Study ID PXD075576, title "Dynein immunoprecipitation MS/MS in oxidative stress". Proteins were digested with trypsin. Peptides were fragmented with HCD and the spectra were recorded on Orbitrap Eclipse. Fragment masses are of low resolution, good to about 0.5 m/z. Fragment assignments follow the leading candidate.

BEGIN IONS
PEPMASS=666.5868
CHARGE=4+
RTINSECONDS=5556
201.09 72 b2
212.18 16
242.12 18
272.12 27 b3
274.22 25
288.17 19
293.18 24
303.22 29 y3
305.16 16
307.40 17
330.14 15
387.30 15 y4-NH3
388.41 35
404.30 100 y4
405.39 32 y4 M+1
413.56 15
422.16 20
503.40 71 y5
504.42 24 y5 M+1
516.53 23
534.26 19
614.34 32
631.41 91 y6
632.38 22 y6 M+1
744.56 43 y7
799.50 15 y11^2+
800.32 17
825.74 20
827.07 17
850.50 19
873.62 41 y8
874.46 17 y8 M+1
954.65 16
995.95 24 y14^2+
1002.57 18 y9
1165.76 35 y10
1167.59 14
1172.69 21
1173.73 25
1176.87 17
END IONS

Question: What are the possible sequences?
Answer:
- AEAESWYQTK[+304.2071]YEELQVTAGR (very strong, 99%)

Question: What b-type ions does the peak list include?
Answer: b2 and b3.